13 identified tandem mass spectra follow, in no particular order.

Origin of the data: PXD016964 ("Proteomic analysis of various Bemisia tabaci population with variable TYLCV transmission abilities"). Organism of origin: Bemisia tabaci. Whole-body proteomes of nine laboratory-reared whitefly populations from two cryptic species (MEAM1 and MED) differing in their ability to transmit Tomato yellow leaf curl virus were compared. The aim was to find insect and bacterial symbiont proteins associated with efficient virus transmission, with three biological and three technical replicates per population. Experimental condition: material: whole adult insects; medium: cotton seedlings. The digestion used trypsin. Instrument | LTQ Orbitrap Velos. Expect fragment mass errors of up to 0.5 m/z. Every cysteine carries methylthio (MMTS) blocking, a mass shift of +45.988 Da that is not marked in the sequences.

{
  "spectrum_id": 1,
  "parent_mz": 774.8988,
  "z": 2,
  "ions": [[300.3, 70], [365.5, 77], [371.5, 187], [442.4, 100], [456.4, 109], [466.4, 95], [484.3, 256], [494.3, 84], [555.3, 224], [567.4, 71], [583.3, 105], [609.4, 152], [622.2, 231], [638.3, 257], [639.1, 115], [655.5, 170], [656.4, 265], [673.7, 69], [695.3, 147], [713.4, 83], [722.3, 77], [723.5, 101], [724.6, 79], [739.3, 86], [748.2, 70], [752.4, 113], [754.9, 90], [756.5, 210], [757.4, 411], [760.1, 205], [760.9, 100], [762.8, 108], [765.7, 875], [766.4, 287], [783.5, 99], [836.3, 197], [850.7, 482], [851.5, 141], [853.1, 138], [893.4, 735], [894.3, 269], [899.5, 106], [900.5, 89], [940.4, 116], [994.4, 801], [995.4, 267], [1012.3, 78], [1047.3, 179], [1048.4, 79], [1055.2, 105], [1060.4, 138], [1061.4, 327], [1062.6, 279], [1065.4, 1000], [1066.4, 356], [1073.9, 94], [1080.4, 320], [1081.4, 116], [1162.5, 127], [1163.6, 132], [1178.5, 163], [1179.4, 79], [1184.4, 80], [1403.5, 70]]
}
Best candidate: LADALATGNLDEFAK (confidence 99%)
Matched intensity: 53% | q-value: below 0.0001 | From protein: Uncharacterized protein (BEMITA_LOCUS1299, A0A9P0A0I4) | Taxon: Bemisia tabaci | Order taken from the database: L1-D3, F13-K15
Assigned peaks: 300.3 b3 | 466.4 b5-H2O | 484.3 b5 | 494.3 y4 | 555.3 b6 | 609.4 y5 | 638.3 b7-H2O | 639.1 b7-H2O iso1 | 656.4 b7 | 673.7 y13-H2O 2+ | 695.3 b8-H2O | 713.4 b8 | 722.3 y6 | 765.7 parent-H2O 2+ | 836.3 y7 | 893.4 y8 | 894.3 y8 iso1 | 940.4 b10 | 994.4 y9 | 995.4 y9 iso1 | 1065.4 y10 | 1066.4 y10 iso1 | 1178.5 y11 | 1179.4 y11 iso1 | 1184.4 b12

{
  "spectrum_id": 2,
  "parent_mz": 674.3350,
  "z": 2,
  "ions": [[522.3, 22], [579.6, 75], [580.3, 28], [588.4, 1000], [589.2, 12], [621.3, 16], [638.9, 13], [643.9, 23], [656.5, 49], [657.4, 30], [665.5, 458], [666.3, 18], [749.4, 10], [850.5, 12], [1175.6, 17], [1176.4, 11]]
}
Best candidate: ATPNNTQVNNFK (confidence 99%)
Matched intensity: 83% | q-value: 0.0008 | From protein: Adenylyl cyclase-associated protein (BEMITA_LOCUS1796, A0A9P0A2S8) | Taxon: Bemisia tabaci | Order taken from the database: A1-T2, P3-Q7, N9-K12
Assigned peaks: 522.3 y4 | 588.4 y10 2+ | 621.3 y5 | 665.5 parent-H2O 2+

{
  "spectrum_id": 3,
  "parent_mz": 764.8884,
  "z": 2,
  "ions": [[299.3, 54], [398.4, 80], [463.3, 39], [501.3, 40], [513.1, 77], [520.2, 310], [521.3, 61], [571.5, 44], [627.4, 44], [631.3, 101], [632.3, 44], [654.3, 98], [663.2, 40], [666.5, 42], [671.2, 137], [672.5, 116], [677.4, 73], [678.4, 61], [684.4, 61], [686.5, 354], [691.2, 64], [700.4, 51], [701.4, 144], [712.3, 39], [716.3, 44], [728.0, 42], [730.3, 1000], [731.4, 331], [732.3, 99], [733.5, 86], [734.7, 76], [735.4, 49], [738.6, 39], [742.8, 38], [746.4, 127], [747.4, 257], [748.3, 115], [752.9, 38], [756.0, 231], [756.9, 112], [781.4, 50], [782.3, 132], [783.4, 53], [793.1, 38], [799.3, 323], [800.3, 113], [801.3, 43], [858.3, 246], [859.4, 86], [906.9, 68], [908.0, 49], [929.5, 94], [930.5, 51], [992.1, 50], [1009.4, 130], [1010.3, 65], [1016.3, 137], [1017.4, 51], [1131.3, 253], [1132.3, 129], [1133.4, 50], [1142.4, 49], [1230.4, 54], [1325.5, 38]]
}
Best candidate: ANLVDSAQPIGSSNR (confidence 99%)
Matched intensity: 58% | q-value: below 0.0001 | From protein: Calcium channel flower (BEMITA_LOCUS1612, A0A9N9ZYK5) | Taxon: Bemisia tabaci | Order taken from the database: A1-N2, L3-V4, P9-I10, G11-R15
Assigned peaks: 513.1 b5 | 520.2 y5 | 521.3 y5 iso1 | 671.2 b7 | 672.5 y13 2+ | 712.3 y7-H2O | 730.3 y7 | 731.4 y7 iso1 | 756.0 parent-H2O 2+ | 781.4 b8-H2O | 782.3 b8-NH3 | 783.4 b8-NH3 iso1 | 799.3 b8 | 800.3 b8 iso1 | 858.3 y8 | 859.4 y8 iso1 | 929.5 y9 | 930.5 y9 iso1 | 1009.4 b10 | 1010.3 b10 iso1 | 1016.3 y10 | 1017.4 y10 iso1 | 1131.3 y11 | 1132.3 y11 iso1

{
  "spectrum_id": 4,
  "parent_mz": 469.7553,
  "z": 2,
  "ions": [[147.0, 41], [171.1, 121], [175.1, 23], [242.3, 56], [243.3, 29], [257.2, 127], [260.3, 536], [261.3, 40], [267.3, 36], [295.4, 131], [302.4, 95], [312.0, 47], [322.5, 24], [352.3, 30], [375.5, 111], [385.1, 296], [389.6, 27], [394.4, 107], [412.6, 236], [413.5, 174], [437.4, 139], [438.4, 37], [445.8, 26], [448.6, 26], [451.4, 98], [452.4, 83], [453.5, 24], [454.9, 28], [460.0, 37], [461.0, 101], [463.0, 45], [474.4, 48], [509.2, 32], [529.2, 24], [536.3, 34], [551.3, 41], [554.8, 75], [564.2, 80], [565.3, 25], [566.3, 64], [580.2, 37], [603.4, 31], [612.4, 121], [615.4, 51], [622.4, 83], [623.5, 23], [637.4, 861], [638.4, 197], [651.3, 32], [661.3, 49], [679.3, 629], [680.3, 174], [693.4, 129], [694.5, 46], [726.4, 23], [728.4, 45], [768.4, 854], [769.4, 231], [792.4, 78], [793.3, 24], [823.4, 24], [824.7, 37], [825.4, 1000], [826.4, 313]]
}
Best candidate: IGMYVDIK (confidence 99%)
Matched intensity: 65% | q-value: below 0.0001 | From protein: Large ribosomal subunit protein eL21 (BEMITA_LOCUS7873, A0A9P0AAD5) | Taxon: Bemisia tabaci | Order taken from the database: none
Assigned peaks: 147.0 y1 | 171.1 b2 | 242.3 y2-H2O | 260.3 y2 | 461.0 parent-H2O 2+ | 474.4 y4 | 536.3 a5 | 564.2 b5 | 565.3 b5 iso1 | 637.4 y5 | 638.4 y5 iso1 | 651.3 a6 | 661.3 b6-H2O | 679.3 b6 | 680.3 b6 iso1 | 768.4 y6 | 769.4 y6 iso1 | 792.4 b7 | 793.3 b7 iso1 | 825.4 y7 | 826.4 y7 iso1

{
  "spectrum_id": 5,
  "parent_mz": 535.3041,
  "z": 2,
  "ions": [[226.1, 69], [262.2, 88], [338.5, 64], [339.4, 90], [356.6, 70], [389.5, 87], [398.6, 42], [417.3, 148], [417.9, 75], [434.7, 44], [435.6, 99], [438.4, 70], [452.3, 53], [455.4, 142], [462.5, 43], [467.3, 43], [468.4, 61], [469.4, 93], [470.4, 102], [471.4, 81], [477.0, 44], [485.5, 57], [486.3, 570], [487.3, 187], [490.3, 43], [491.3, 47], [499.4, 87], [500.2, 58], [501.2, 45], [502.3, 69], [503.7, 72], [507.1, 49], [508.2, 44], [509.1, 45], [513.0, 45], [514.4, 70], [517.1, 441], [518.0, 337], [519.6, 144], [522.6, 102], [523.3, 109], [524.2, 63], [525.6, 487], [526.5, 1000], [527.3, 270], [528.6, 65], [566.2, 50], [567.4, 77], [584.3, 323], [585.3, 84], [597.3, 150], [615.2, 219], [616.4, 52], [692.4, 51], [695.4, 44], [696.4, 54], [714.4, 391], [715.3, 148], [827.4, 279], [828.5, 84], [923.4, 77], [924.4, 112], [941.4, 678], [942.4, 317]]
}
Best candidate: KNIVEPNQK (confidence 99%)
Matched intensity: 54% | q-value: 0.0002 | From protein: NADH dehydrogenase [ubiquinone] 1 beta subcomplex subunit 10 (BEMITA_LOCUS7303, A0A9P0ABR3) | Taxon: Bemisia tabaci | Order taken from the database: P6-K9
Assigned peaks: 226.1 b2-NH3 | 455.4 b4 | 486.3 y4 | 487.3 y4 iso1 | 526.5 parent-H2O 2+ | 566.2 b5-H2O | 567.4 b5-NH3 | 584.3 b5 | 585.3 b5 iso1 | 597.3 y5-H2O | 615.2 y5 | 616.4 y5 iso1 | 696.4 y6-H2O | 714.4 y6 | 715.3 y6 iso1 | 827.4 y7 | 828.5 y7 iso1 | 924.4 y8-NH3 | 941.4 y8 | 942.4 y8 iso1

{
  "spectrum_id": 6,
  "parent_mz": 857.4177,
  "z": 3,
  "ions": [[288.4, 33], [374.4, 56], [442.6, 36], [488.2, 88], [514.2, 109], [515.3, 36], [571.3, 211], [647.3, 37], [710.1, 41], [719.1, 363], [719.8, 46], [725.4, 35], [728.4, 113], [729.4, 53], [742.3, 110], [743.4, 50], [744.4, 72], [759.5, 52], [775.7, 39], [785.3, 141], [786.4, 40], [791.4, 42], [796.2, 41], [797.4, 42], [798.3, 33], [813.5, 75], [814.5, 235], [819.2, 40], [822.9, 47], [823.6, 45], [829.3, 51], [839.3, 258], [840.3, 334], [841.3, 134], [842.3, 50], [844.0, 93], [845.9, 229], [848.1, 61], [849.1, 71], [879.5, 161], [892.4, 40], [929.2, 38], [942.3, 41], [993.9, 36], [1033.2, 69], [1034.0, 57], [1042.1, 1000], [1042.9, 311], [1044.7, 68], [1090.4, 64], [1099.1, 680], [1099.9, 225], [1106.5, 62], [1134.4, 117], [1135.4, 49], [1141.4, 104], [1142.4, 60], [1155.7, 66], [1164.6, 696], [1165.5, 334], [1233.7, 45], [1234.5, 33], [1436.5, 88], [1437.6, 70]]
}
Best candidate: NQMNPEVAHLPPTPQETQQASPR (confidence 99%)
Matched intensity: 50% | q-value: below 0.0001 | From protein: PDZ domain-containing protein (BEMITA_LOCUS6647, A0A9P0A9I9) | Taxon: Bemisia tabaci | Order taken from the database: N1-Q2, P5-E6, H9-L10, P11-T13, P14-E16, T17-R23
Assigned peaks: 488.2 b4 | 571.3 y10 2+ | 719.1 y13 2+ | 785.3 a7 | 796.2 b7-NH3 | 844.0 y15 2+ | 879.5 y16 2+ | 892.4 b16 2+ | 929.2 y17 2+ | 1042.1 y19 2+ | 1099.1 y20 2+ | 1134.4 b10 | 1135.4 b10 iso1 | 1141.4 y10 | 1142.4 y10 iso1 | 1164.6 y21 2+ | 1436.5 y13 | 1437.6 y13 iso1

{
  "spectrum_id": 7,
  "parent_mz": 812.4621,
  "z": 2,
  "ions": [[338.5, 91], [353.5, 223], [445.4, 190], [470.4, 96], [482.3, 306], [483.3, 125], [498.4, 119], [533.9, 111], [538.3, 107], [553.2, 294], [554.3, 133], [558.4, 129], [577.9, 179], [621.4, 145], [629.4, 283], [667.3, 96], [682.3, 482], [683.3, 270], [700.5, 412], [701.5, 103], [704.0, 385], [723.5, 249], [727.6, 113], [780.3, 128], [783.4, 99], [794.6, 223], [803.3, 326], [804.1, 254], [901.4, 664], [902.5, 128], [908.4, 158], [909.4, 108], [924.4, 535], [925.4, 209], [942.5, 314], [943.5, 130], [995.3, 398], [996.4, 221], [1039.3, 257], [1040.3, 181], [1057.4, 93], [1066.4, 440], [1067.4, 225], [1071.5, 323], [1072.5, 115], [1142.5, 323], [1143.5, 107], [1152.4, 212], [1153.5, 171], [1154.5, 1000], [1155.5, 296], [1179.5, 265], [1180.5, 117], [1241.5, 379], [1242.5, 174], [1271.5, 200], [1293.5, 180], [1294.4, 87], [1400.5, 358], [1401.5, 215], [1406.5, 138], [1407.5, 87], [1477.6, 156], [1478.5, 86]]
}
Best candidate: VAIVSPGVPMEVALNK (confidence 99%)
Matched intensity: 33% | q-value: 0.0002 | From protein: Hypoxia up-regulated protein 1 (BEMITA_LOCUS5271, A0A9P0A9G0) | Taxon: Bemisia tabaci | Order taken from the database: V1-A2, I3-V4, G7-V8, P9-V12, A13-N15
Assigned peaks: 577.9 y11 2+ | 621.4 y12 2+ | 723.5 b8 | 727.6 y14 2+ | 803.3 parent-H2O 2+ | 901.4 y8 | 902.5 y8 iso1 | 1039.3 y10-H2O | 1040.3 y10-H2O iso1 | 1057.4 y10 | 1154.5 y11 | 1155.5 y11 iso1 | 1179.5 b12 | 1180.5 b12 iso1 | 1241.5 y12 | 1242.5 y12 iso1 | 1477.6 b15 | 1478.5 b15 iso1

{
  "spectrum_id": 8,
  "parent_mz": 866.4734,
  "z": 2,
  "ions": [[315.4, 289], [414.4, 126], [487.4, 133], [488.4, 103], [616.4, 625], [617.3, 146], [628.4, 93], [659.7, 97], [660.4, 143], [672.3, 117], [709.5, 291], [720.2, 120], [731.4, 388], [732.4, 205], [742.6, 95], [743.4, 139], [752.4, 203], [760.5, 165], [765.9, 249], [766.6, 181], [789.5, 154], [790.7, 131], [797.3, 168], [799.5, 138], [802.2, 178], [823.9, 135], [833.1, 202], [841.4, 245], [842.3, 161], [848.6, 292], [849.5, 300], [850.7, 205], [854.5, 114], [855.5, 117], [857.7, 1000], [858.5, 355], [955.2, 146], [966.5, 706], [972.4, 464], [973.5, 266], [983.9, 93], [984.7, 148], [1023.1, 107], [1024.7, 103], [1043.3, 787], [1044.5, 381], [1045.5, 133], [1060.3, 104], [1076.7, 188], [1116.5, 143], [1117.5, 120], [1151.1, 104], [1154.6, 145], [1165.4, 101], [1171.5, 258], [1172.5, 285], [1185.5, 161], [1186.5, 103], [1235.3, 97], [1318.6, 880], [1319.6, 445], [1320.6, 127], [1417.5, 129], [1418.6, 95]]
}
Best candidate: NSLVFQALQDEAIRK (confidence 99%)
Matched intensity: 54% | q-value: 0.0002 | From protein: PDZ domain-containing protein (BEMITA_LOCUS6348, A0A9P0A9Y2) | Taxon: Bemisia tabaci | Order taken from the database: N1-S2, L8-Q9, A12-K15
Assigned peaks: 487.4 y4 | 616.4 y5 | 617.3 y5 iso1 | 659.7 y11 2+ | 672.3 b6-NH3 | 709.5 y12 2+ | 731.4 y6 | 732.4 y6 iso1 | 743.4 b7-NH3 | 765.9 y13 2+ | 841.4 y7-H2O | 842.3 y7-H2O iso1 | 857.7 parent-H2O 2+ | 972.4 y8 | 973.5 y8 iso1 | 1043.3 y9 | 1044.5 y9 iso1 | 1116.5 b10 | 1117.5 b10 iso1 | 1154.6 y10-NH3 | 1171.5 y10 | 1318.6 y11 | 1319.6 y11 iso1 | 1417.5 y12 | 1418.6 y12 iso1

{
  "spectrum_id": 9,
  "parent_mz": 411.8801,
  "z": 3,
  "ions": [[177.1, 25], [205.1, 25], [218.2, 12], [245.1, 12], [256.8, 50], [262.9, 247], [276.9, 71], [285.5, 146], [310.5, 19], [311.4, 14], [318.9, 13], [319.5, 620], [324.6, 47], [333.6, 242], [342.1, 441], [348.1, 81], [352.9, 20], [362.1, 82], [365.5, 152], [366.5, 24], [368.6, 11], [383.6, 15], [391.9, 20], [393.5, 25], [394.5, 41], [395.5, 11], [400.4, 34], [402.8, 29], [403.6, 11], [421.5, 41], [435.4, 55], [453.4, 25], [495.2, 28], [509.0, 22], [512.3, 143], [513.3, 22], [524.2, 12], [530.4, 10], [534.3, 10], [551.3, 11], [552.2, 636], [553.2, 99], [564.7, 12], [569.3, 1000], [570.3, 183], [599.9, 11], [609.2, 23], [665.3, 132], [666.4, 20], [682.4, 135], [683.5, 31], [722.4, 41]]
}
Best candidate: DEHAVIGFFAK (confidence 99%)
Matched intensity: 65% | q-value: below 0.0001 | From protein: Protein disulfide-isomerase (BEMITA_LOCUS10188, A0A9P0F4F9) | Taxon: Bemisia tabaci | Order taken from the database: D1-V5, A10-K11
Assigned peaks: 285.5 y5 2+ | 333.6 b6 2+ | 342.1 y6 2+ | 362.1 b7 2+ | 435.4 b8 2+ | 509.0 b9 2+ | 512.3 y4 | 513.3 y4 iso1 | 552.2 b5 | 553.2 b5 iso1 | 569.3 y5 | 570.3 y5 iso1 | 665.3 b6 | 666.4 b6 iso1 | 682.4 y6 | 683.5 y6 iso1 | 722.4 b7

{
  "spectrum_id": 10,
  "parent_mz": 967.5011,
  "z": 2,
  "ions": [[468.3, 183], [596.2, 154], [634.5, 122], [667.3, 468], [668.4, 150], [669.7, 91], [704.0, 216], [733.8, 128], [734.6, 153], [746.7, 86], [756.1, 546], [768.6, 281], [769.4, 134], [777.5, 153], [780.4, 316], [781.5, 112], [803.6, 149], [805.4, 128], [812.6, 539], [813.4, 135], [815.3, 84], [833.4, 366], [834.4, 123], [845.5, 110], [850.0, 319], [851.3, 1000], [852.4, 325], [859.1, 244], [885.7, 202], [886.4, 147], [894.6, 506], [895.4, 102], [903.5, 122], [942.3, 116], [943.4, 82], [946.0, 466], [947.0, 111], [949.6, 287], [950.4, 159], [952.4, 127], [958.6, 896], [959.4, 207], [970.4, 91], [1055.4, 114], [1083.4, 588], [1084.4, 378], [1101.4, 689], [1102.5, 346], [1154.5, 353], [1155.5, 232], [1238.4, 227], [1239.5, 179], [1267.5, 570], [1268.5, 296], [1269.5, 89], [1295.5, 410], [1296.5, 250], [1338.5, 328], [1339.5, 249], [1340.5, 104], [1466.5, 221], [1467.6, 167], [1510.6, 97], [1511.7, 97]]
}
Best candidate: YFLSQGHHIALAQSYAK (confidence 99%)
Matched intensity: 72% | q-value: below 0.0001 | From protein: Aspartate aminotransferase (BEMITA_LOCUS7115, A0A7S5HFZ1) | Taxon: Bemisia tabaci | Order taken from the database: Y1-F2, S4-Q5, S14-A16
Assigned peaks: 468.3 y4 | 596.2 y5 | 667.3 y6 | 668.4 y6 iso1 | 756.1 y14 2+ | 780.4 y7 | 781.5 y7 iso1 | 805.4 a7 | 812.6 y15 2+ | 815.3 b7-H2O | 833.4 b7 | 834.4 b7 iso1 | 851.3 y8 | 852.4 y8 iso1 | 894.6 b16 2+ | 952.4 b8-H2O | 958.6 parent-H2O 2+ | 970.4 b8 | 1083.4 b9 | 1084.4 b9 iso1 | 1101.4 y10 | 1102.5 y10 iso1 | 1154.5 b10 | 1155.5 b10 iso1 | 1238.4 y11 | 1239.5 y11 iso1 | 1267.5 b11 | 1268.5 b11 iso1 | 1295.5 y12 | 1296.5 y12 iso1 | 1338.5 b12 | 1339.5 b12 iso1 | 1466.5 b13 | 1467.6 b13 iso1 | 1510.6 y14 | 1511.7 y14 iso1

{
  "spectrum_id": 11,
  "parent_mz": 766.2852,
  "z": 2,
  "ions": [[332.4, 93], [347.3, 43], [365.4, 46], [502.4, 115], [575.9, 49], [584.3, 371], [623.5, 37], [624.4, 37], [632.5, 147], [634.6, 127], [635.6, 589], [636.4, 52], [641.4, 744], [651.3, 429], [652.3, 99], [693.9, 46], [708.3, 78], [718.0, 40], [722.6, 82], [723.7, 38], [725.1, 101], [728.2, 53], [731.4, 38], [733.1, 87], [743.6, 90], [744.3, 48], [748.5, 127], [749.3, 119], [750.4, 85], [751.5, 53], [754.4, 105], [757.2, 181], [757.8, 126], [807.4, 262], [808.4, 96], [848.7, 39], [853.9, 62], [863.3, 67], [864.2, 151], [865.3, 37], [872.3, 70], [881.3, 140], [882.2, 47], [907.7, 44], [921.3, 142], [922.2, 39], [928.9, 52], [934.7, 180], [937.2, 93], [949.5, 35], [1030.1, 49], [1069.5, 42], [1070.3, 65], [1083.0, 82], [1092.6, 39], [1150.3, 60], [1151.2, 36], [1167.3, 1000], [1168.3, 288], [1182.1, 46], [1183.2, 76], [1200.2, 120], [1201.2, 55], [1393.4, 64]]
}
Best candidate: CTNPCNGVCGINAK (confidence 99%)
Matched intensity: 59% | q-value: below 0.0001 | From protein: EGF-like domain-containing protein (BEMITA_LOCUS4861, A0A9P0C472) | Taxon: Bemisia tabaci | Order taken from the database: C1-T2, P4-C5, G7-V8, G10-I11, N12-K14
Assigned peaks: 332.4 y3 | 347.3 b3-H2O | 502.4 y5 | 584.3 y11 2+ | 641.4 y12 2+ | 651.3 y6 | 652.3 y6 iso1 | 708.3 b6-NH3 | 725.1 b6 | 757.2 parent-H2O 2+ | 807.4 y8 | 808.4 y8 iso1 | 863.3 b8-H2O | 864.2 b8-NH3 | 865.3 b8-NH3 iso1 | 881.3 b8 | 882.2 b8 iso1 | 921.3 y9 | 922.2 y9 iso1 | 1030.1 b9 | 1167.3 y11 | 1168.3 y11 iso1 | 1200.2 b11 | 1201.2 b11 iso1

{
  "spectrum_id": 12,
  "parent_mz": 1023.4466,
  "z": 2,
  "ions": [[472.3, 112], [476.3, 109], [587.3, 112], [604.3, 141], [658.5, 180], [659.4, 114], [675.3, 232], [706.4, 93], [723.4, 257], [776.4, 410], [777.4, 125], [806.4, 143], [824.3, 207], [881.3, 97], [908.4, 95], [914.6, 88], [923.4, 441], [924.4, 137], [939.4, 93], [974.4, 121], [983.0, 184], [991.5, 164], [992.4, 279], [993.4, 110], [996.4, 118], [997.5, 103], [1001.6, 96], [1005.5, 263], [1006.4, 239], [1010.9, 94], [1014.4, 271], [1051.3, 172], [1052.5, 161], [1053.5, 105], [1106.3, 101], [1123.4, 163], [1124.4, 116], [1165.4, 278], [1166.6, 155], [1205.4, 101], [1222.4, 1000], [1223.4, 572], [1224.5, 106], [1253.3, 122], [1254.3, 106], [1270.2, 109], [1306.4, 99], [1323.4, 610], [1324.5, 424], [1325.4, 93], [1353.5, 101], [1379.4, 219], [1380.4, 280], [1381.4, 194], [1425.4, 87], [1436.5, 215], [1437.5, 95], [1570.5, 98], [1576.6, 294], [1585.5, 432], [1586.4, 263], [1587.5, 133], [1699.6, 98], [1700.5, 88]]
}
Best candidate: AM[Oxidation]EICLTGNQFTAQEAEK (confidence 90%)
Matched intensity: 62% | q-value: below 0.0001 | From protein: Probable enoyl-CoA hydratase, mitochondrial (BEMITA_LOCUS11625, A0A9P0AK08) | Taxon: Bemisia tabaci | Order taken from the database: A1-M2, E3-I4, A16-K18
Assigned peaks: 476.3 y4 | 604.3 y5 | 675.3 y6 | 776.4 y7 | 777.4 y7 iso1 | 824.3 b7 | 881.3 b8 | 914.6 y16 2+ | 923.4 y8 | 924.4 y8 iso1 | 1014.4 parent-H2O 2+ | 1051.3 y9 | 1106.3 b10-NH3 | 1123.4 b10 | 1124.4 b10 iso1 | 1165.4 y10 | 1205.4 y11-NH3 | 1222.4 y11 | 1223.4 y11 iso1 | 1253.3 b11-NH3 | 1254.3 b11-NH3 iso1 | 1270.2 b11 | 1306.4 y12-NH3 | 1323.4 y12 | 1324.5 y12 iso1 | 1353.5 b12-H2O | 1425.4 b13-NH3 | 1436.5 y13 | 1437.5 y13 iso1 | 1570.5 b14 | 1585.5 y14 | 1586.4 y14 iso1 | 1699.6 b15 | 1700.5 b15 iso1

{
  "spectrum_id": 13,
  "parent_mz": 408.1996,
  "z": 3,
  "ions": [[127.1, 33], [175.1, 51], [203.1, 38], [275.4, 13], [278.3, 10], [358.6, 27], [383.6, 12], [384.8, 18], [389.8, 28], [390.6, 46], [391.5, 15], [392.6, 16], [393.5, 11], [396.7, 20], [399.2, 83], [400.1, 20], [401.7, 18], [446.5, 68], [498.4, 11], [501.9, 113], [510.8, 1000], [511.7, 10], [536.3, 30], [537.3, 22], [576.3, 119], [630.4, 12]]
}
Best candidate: AMELMADADKK (confidence 99%)
Matched intensity: 77% | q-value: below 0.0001 | From protein: Alpha-soluble NSF attachment protein (BEMITA_LOCUS9372, A0A9P0AD84) | Taxon: Bemisia tabaci | Order taken from the database: A1-M2, M5-K11
Assigned peaks: 175.1 a2 | 203.1 b2 | 389.8 y7 2+ | 446.5 y8 2+ | 501.9 y9-H2O 2+ | 510.8 y9 2+ | 576.3 y5 or b5